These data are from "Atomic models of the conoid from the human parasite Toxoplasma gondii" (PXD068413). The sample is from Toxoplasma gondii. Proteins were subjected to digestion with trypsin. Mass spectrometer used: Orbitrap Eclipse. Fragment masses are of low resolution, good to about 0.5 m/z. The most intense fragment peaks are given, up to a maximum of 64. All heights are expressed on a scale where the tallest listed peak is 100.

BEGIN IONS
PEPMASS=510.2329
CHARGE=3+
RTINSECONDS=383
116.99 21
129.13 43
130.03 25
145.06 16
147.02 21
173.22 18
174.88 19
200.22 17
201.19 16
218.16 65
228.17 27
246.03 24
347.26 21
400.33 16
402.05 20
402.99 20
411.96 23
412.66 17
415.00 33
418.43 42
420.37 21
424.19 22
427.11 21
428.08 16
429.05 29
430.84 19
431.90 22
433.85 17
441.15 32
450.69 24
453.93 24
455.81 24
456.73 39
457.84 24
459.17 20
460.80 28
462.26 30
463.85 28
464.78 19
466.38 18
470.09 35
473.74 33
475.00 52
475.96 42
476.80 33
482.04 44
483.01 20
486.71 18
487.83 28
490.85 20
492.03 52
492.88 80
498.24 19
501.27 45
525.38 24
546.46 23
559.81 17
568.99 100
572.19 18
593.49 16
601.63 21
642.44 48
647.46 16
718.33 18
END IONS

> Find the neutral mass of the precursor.
Taking the proton mass 1.00728 off the m/z and then multiplying by 3 gives 1527.677 Da.

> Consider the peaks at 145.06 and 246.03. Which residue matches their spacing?
That is a gap of 100.97, so it matches threonine (T) (residue mass 101.05).

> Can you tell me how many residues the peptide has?
It contains 15 residues.

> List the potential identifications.
SGTM[+15.9949]SSDEATKAEAK
P(correct): 0.99
Runners-up: none in contention

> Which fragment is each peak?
[(116.99, "a2"), (129.13, "y1-H2O"), (145.06, "b2"), (147.02, "y1"), (218.16, "y2"), (246.03, "b3"), (347.26, "y3"), (418.43, "y4"), (424.19, "y8 2+"), (462.26, "y13 3+ or b5-H2O"), (482.04, "y9 2+"), (492.03, "b10 2+"), (525.38, "y10 2+"), (546.46, "y5"), (568.99, "y11 2+"), (642.44, "y12 2+"), (647.46, "y6"), (718.33, "y7")]

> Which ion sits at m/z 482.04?
The identity of the m/z 482.04 peak is y9 2+: the last 9 residues (DEATKAEAK), charge 2+.

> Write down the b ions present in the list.
b2, b3 and b10.

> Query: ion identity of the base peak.
Ion: y11 2+. m/z: 568.99. Corresponds to the last 11 residues (SSDEATKAEAK), charge 2+.